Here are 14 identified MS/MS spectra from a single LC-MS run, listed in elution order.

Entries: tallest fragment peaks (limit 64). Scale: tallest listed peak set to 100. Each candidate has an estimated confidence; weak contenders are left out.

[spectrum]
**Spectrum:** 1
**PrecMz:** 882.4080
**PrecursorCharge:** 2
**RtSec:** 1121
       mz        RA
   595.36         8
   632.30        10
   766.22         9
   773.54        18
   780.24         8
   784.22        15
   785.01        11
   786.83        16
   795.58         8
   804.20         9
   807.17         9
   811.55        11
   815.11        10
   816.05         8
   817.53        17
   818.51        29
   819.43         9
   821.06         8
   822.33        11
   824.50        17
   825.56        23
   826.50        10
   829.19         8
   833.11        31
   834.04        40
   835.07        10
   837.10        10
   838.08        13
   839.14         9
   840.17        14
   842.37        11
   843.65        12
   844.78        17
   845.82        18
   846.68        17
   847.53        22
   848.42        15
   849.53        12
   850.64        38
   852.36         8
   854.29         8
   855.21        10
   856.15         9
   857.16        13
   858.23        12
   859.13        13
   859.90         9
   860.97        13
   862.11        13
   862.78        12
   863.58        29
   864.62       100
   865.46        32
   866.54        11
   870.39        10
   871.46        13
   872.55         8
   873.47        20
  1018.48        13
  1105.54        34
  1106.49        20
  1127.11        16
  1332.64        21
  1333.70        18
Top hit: AM(ox)GGVGGISGGSGGAGGGGAASR
P(correct): 0.90
Other candidates: -
Calculated mass: 1762.8017 Da | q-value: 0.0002
Fragment assignments: 1105.54 = y15, 1332.64 = y18, 873.47 = precursor-H2O 2+, 1106.49 = y15 13C, 1333.70 = y18 13C, 773.54 = y21 2+, 817.53 = y11, 1018.48 = y14, 842.37 = b11-H2O, 632.30 = y8

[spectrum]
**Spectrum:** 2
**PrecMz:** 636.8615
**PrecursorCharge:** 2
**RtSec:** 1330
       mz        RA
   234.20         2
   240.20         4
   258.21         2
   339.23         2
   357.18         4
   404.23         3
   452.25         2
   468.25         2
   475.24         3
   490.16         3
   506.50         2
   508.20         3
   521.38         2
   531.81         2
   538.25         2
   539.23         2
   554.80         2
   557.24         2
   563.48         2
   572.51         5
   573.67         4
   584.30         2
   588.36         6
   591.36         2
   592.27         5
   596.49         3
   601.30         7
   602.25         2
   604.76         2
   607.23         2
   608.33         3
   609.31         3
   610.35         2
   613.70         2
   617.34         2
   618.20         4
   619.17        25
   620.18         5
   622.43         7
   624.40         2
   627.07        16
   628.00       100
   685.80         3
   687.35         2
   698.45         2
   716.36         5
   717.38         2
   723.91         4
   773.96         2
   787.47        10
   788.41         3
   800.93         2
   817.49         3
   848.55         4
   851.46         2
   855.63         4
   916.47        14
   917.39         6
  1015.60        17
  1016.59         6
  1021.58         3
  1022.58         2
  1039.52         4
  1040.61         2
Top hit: EKVEAQLAAVSK
P(correct): 0.99
Other candidates: -
Calculated mass: 1271.7085 Da | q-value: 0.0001
Fragment assignments: 628.00 = precursor-H2O 2+, 1015.60 = y10, 916.47 = y9, 787.47 = y8, 1016.59 = y10 13C, 917.39 = y9 13C, 588.36 = y6, 716.36 = y7, 1039.52 = b10, 357.18 = b3, 240.20 = b2-H2O, 404.23 = y4, 788.41 = y8 13C, 475.24 = y5, 1021.58 = b10-H2O, 468.25 = b4-H2O, 234.20 = y2, 717.38 = y7 13C, 539.23 = b5-H2O, 698.45 = y7-H2O, 339.23 = b3-H2O, 851.46 = b8-H2O, 1040.61 = b10 13C

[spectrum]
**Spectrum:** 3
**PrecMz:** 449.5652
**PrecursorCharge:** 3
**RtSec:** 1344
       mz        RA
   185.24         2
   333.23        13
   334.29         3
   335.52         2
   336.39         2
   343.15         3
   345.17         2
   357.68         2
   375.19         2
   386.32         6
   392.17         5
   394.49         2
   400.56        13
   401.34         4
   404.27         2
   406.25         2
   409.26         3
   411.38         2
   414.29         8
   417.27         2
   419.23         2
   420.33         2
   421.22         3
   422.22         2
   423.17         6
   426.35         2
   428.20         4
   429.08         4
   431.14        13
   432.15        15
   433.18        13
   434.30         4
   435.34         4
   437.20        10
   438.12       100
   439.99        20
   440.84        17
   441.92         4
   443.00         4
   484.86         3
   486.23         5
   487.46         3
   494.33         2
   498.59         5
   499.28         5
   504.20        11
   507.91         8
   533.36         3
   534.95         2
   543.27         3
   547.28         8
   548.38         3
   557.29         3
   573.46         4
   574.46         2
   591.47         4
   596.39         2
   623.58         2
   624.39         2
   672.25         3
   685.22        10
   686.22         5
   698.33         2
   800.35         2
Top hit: WREEAQTLASR
P(correct): 0.98
Other candidates: -
Calculated mass: 1345.6739 Da | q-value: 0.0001
Fragment assignments: 438.12 = y8 2+, 333.23 = y3, 400.56 = b6 2+, 507.91 = b8 2+, 547.28 = y5, 672.25 = b5, 548.38 = y5 13C, 343.15 = b2, 800.35 = b6

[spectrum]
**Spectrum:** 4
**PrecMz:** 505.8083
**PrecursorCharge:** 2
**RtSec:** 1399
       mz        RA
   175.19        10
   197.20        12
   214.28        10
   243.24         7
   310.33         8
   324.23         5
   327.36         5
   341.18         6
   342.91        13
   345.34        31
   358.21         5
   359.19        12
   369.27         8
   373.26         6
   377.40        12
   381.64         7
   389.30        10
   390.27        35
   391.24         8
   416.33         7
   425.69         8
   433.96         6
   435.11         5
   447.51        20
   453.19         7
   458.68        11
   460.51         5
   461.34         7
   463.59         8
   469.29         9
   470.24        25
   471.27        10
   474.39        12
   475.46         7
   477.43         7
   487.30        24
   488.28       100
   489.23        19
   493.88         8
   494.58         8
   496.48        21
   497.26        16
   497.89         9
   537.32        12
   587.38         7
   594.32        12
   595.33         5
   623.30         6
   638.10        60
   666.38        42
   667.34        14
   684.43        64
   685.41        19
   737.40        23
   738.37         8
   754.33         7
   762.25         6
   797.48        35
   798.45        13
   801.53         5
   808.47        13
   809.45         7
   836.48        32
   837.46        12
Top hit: GRLPLEAVR
P(correct): 0.99
Other candidates: -
Calculated mass: 1009.6033 Da | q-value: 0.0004
Fragment assignments: 684.43 = y6, 666.38 = b6, 797.48 = y7, 390.27 = y7-H2O 2+, 836.48 = b8, 345.34 = y3, 737.40 = b7, 685.41 = y6 13C, 798.45 = y7 13C, 342.91 = y6 2+, 808.47 = a8, 837.46 = b8 13C, 474.39 = y4, 537.32 = b5, 175.19 = y1, 738.37 = b7 13C, 587.38 = y5, 477.43 = y8 2+

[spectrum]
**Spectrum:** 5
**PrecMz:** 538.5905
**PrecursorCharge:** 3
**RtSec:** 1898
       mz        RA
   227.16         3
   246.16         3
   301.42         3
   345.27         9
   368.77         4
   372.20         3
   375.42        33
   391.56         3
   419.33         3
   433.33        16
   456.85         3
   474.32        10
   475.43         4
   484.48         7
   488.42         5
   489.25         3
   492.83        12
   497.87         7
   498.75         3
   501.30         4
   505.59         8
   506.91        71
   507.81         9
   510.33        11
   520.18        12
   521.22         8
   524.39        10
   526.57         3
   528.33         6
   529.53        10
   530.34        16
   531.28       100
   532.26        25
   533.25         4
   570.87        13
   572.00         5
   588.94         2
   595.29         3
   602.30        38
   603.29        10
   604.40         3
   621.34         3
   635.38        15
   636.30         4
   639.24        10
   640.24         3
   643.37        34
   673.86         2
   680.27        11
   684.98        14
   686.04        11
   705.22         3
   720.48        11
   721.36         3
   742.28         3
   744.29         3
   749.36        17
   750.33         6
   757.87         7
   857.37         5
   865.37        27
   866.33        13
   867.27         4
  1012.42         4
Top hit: SHLADDPEFAGEVAR
P(correct): 0.99
Other candidates: -
Calculated mass: 1612.7481 Da | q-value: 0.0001
Fragment assignments: 531.28 = y5, 506.91 = b9 2+, 602.30 = y6, 375.42 = y7 2+, 865.37 = b8, 532.26 = y5 13C, 749.36 = y7, 433.33 = b8 2+, 635.38 = b12 2+, 684.98 = b13 2+, 866.33 = b8 13C, 570.87 = b11 2+, 720.48 = b14 2+, 474.32 = y4, 639.24 = b6, 345.27 = y3, 750.33 = y7 13C, 488.42 = y9 2+, 475.43 = y4 13C, 1012.42 = b9, 368.77 = b7 2+, 621.34 = b6-H2O, 640.24 = b6 13C, 246.16 = y2

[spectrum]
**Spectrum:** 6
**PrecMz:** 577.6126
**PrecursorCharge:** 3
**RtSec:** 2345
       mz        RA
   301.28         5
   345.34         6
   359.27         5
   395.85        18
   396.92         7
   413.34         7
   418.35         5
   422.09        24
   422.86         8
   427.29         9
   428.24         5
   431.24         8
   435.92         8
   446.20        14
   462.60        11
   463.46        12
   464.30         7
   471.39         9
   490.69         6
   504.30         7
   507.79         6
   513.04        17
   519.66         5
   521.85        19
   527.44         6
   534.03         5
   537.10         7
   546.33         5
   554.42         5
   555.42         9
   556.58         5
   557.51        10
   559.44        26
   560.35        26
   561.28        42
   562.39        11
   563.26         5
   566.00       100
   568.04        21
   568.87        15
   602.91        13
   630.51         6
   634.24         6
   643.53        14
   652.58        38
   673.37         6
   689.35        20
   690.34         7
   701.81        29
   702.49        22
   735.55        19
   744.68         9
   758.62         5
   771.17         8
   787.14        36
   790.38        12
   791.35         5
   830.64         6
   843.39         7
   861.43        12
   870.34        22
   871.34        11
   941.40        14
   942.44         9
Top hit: NEGHWFVATQDSALR
P(correct): 0.99
Other candidates: -
Calculated mass: 1729.8172 Da | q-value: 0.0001
Fragment assignments: 561.28 = y5, 870.34 = b7, 689.35 = y6, 521.85 = b9 2+, 395.85 = y7 2+, 446.20 = y4, 643.53 = b11 2+, 941.40 = b8, 790.38 = y7, 861.43 = y8, 562.39 = y5 13C, 871.34 = b7 13C, 744.68 = y13 2+, 471.39 = b8 2+, 942.44 = b8 13C, 431.24 = y8 2+, 435.92 = b7 2+, 690.34 = y6 13C, 843.39 = y8-H2O, 791.35 = y7 13C, 359.27 = y3, 554.42 = y10 2+

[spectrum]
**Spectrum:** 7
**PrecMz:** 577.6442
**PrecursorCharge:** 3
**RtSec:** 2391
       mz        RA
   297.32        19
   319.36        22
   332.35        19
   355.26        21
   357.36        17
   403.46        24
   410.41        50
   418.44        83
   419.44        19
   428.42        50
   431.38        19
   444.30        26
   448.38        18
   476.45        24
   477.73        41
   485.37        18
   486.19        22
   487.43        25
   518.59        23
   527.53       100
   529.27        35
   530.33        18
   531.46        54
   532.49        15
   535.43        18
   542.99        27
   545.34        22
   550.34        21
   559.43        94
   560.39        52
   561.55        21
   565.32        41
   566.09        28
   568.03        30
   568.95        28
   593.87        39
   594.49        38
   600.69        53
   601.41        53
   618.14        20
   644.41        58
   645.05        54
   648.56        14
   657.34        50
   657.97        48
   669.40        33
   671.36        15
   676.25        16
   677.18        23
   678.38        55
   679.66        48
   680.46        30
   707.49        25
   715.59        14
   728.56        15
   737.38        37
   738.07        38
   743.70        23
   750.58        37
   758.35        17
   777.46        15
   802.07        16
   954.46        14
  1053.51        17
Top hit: AGEDATGRPVVFIVSGR
P(correct): 0.99
Other candidates: -
Calculated mass: 1729.9111 Da | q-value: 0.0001
Fragment assignments: 527.53 = b11 2+, 418.44 = y4, 644.41 = y12 2+, 678.38 = y6, 531.46 = y5, 657.34 = b13 2+, 428.42 = b9 2+, 565.32 = y10 2+, 477.73 = b10 2+, 593.87 = y11 2+, 737.38 = y14 2+, 750.58 = b15 2+, 444.30 = b5, 487.43 = y9 2+, 518.59 = b11-H2O 2+, 545.34 = b6, 319.36 = y3, 355.26 = b4-H2O, 419.44 = y4 13C, 758.35 = b8, 1053.51 = b11, 802.07 = y15 2+, 532.49 = y5 13C, 777.46 = y7, 954.46 = b10, 648.56 = b13-H2O 2+

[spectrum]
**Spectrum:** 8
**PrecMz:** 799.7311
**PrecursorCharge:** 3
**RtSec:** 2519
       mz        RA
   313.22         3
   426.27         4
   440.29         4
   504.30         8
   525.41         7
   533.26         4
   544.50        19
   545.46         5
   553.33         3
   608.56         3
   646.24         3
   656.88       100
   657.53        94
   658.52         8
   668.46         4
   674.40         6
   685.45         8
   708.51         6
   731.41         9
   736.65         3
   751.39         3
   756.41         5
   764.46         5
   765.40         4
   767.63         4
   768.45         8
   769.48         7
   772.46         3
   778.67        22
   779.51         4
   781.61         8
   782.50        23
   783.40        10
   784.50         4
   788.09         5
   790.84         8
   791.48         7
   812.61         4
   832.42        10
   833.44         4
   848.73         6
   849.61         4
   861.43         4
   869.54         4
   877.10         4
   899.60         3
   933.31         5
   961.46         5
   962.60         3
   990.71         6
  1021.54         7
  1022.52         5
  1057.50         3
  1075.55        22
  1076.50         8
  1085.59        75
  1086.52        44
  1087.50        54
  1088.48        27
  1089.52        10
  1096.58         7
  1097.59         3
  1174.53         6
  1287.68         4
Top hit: (ac)-M(ox)EVDLKPVDPKPEGQELC(cam)VR
P(correct): 0.90
Other candidates: -
Calculated mass: 2396.1716 Da | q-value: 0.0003
Fragment assignments: 656.88 = y11 2+, 1085.59 = b9, 1087.50 = y9, 1086.52 = b9 13C, 1088.48 = y9 13C, 544.50 = y9 2+, 756.41 = b6-H2O, 812.61 = y14 2+, 533.26 = b4, 608.56 = y10 2+, 646.24 = b5

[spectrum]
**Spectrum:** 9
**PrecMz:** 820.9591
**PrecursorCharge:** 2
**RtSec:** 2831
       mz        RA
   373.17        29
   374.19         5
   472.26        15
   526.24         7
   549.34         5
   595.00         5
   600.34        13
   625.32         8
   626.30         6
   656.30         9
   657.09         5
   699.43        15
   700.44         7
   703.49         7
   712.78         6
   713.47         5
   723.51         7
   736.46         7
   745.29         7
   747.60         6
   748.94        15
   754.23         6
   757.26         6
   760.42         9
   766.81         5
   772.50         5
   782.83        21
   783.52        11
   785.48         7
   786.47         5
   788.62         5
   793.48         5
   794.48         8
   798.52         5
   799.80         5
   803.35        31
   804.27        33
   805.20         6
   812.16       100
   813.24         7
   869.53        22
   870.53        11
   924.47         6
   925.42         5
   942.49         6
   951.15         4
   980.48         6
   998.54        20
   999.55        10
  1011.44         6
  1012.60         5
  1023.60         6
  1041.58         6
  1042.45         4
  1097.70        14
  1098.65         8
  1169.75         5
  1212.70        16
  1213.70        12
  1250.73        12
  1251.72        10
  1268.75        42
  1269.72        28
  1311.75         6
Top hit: ESIVDVEGIVKVPEK
P(correct): 0.99
Other candidates: -
Calculated mass: 1639.9033 Da | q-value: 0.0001
Fragment assignments: 812.16 = precursor-H2O 2+, 1268.75 = b12, 373.17 = y3, 1269.72 = b12 13C, 869.53 = y8, 998.54 = y9, 1212.70 = y11, 699.43 = y6, 472.26 = y4, 1097.70 = y10, 600.34 = y5, 1250.73 = b12-H2O, 1213.70 = y11 13C, 870.53 = y8 13C, 999.55 = y9 13C, 656.30 = y12 2+, 1098.65 = y10 13C, 625.32 = b6-H2O, 794.48 = y7-H2O, 700.44 = y6 13C, 526.24 = b5-H2O, 1311.75 = y12, 1041.58 = b10, 942.49 = b9, 924.47 = b9-H2O, 1023.60 = b10-H2O, 980.48 = y9-H2O, 772.50 = b7, 374.19 = y3 13C, 549.34 = y10 2+, 1169.75 = b11, 1042.45 = b10 13C

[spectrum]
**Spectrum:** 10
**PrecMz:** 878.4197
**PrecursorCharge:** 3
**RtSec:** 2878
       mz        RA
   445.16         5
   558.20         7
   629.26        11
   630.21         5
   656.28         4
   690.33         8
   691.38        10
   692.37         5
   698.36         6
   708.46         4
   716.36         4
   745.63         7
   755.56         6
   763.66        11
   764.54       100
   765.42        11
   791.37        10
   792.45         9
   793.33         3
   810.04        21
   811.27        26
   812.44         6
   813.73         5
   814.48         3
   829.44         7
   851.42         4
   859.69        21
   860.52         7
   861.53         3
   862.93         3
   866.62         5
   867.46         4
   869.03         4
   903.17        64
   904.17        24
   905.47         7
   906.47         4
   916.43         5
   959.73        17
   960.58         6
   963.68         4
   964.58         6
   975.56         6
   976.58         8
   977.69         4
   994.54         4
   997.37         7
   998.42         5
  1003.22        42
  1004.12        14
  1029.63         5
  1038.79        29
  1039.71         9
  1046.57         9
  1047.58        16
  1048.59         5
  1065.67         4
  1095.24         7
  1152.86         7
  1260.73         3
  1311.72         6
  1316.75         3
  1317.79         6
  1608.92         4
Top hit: (ac)-SEADLASLSVEDSQASVGSKPDAEAK
P(correct): 0.90
Other candidates: -
Calculated mass: 2632.2352 Da | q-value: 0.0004
Fragment assignments: 764.54 = b15-H2O 2+, 903.17 = y18 2+, 1003.22 = y20 2+, 1038.79 = y21 2+, 811.27 = b8-H2O, 810.04 = y16 2+, 859.69 = y17 2+, 959.73 = y19 2+, 629.26 = b6, 745.63 = y15 2+, 1095.24 = y22 2+, 829.44 = b8, 558.20 = b5, 1152.86 = y23 2+, 812.44 = b8-H2O 13C, 698.36 = b7-H2O, 445.16 = b4, 866.62 = b17 2+, 916.43 = b9, 716.36 = b7

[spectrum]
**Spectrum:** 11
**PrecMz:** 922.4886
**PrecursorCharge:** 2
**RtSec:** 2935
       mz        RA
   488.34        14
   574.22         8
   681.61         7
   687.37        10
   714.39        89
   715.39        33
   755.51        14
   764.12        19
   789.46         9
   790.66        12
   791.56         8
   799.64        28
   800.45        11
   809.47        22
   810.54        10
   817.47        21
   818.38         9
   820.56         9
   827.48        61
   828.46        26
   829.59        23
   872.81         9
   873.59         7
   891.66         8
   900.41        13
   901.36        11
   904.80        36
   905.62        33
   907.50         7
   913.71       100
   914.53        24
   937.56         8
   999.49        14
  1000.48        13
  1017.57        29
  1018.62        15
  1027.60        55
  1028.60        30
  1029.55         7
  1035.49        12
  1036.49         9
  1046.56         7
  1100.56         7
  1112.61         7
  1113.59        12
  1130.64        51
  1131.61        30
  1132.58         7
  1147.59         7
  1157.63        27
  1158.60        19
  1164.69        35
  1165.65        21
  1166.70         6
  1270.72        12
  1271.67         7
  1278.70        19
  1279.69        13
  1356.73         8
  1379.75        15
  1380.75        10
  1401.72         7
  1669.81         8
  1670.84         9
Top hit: VFAFTNHTVLPEALER
P(correct): 0.99
Other candidates: -
Calculated mass: 1842.9628 Da | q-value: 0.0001
Fragment assignments: 913.71 = precursor-H2O 2+, 714.39 = y6, 827.48 = y7, 1027.60 = y9, 1130.64 = b10, 1164.69 = y10, 715.39 = y6 13C, 1131.61 = b10 13C, 1028.60 = y9 13C, 1017.57 = b9, 799.64 = y14 2+, 828.46 = y7 13C, 809.47 = y7-H2O, 817.47 = b7, 1165.65 = y10 13C, 1278.70 = y11, 764.12 = y13 2+, 1018.62 = b9 13C, 1379.75 = y12, 999.49 = b9-H2O, 488.34 = y4, 900.41 = b8-H2O, 1279.69 = y11 13C, 1113.59 = b10-NH3, 1380.75 = y12 13C, 810.54 = y7-H2O 13C, 1670.84 = b15 13C, 818.38 = b7 13C, 789.46 = a7, 1356.73 = b12, 1669.81 = b15, 1112.61 = b10-H2O, 681.61 = y12-H2O 2+, 1147.59 = y10-NH3

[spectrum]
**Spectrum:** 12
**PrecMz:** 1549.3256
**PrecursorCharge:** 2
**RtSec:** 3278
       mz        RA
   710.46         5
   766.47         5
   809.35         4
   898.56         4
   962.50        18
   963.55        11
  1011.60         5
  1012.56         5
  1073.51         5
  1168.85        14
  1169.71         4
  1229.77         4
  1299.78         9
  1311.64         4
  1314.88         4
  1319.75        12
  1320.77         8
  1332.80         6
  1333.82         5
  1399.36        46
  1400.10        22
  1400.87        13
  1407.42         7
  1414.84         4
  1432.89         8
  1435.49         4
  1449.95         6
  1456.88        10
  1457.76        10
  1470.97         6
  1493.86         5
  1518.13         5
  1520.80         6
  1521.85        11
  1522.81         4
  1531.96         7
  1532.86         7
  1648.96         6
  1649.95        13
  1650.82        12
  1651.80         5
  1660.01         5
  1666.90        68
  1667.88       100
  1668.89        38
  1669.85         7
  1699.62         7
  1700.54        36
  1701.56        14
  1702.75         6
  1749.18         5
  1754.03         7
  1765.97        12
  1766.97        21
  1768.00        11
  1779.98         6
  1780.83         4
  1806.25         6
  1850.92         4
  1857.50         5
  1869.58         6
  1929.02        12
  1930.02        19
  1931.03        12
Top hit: SATQLGAVVALSAYVPLHTQQPVFSEANAK
P(correct): 0.90
Other candidates: -
Calculated mass: 3096.6244 Da | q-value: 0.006
Fragment assignments: 1666.90 = y15, 962.50 = y9, 1649.95 = y15-NH3, 1650.82 = y15-NH3 13C, 1319.75 = y12, 1765.97 = y16, 1929.02 = y17, 963.55 = y9 13C, 1457.76 = y13 13C, 1456.88 = y13, 1320.77 = y12 13C, 1332.80 = b14, 1648.96 = y15-H2O, 1073.51 = y10-NH3, 1011.60 = b11, 710.46 = b8-H2O, 1333.82 = b14 13C, 766.47 = y7, 809.35 = b9-H2O, 898.56 = b10, 1169.71 = b13, 1414.84 = b15-NH3, 1314.88 = b14-H2O

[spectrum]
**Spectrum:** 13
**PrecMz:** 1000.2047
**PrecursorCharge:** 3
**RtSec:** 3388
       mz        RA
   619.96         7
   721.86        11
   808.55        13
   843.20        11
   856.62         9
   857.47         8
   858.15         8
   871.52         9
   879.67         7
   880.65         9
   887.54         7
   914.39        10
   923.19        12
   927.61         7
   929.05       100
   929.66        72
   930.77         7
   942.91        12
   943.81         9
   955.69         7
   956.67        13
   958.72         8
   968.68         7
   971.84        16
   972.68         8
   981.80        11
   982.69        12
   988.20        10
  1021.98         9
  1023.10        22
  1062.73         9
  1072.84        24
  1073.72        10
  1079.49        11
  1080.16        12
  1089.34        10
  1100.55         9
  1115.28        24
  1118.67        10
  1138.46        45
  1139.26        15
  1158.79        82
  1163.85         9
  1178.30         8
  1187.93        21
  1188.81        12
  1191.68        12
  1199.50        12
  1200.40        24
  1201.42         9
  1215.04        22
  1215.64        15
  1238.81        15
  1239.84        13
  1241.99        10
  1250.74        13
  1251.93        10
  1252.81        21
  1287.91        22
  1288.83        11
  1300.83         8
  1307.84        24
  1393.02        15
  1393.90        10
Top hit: LTPLAEVMTTDLVTAPEGTTADAAGALLKK
P(correct): 0.90
Other candidates: -
Calculated mass: 2997.5944 Da | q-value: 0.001
Fragment assignments: 929.05 = y28 3+, 1138.46 = y23 2+, 1072.84 = y22 2+, 1287.91 = y26 2+, 1187.93 = y24 2+, 971.84 = y20 2+, 1393.02 = y28 2+, 956.67 = b9 or y29-H2O 3+, 721.86 = y15 2+, 914.39 = y19 2+, 1021.98 = y21 2+ or b20 2+

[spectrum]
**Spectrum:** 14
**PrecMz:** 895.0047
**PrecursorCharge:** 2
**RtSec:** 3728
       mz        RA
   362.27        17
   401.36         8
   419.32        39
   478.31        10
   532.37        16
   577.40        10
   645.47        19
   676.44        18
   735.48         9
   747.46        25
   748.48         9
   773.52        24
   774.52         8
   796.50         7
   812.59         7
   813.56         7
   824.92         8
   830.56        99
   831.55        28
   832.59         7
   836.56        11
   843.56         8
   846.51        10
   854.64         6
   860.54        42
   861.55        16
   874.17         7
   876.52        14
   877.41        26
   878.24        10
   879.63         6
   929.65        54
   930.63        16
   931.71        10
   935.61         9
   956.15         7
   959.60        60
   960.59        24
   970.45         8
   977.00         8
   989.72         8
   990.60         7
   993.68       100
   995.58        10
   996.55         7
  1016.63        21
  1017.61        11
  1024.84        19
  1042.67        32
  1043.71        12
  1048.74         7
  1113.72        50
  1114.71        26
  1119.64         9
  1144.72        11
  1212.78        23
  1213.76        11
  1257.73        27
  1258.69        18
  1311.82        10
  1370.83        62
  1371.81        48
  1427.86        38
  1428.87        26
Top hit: YWQVVAIVGQLLGSQK
P(correct): 0.99
Other candidates: -
Calculated mass: 1787.9934 Da | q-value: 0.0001
Fragment assignments: 830.56 = y8, 1370.83 = b12, 959.60 = b8, 929.65 = y9, 1113.72 = y11, 1371.81 = b12 13C, 860.54 = b7, 419.32 = y4, 1427.86 = b13, 1042.67 = y10, 831.55 = y8 13C, 1257.73 = b11, 1428.87 = b13 13C, 1114.71 = y11 13C, 747.46 = b6, 960.59 = b8 13C, 773.52 = y7, 1212.78 = y12, 1016.63 = b9, 645.47 = y6, 676.44 = b5, 1258.69 = b11 13C, 362.27 = y3, 861.55 = b7 13C, 930.63 = y9 13C, 532.37 = y5, 1043.71 = y10 13C, 1017.61 = b9 13C, 1213.76 = y12 13C, 1144.72 = b10, 1311.82 = y13, 577.40 = b4, 478.31 = b3, 748.48 = b6 13C, 843.56 = b7-NH3, 401.36 = y4-H2O, 774.52 = y7 13C, 812.59 = y8-H2O

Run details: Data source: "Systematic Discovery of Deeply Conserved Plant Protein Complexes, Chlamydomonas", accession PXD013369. Species: Chlamydomonas reinhardtii. Sample conditions: run type: fraction series; material: whole cells; fraction: 50. Proteins were digested with trypsin. Frag. method: CID. Fragment masses are of low resolution, good to about 0.5 m/z.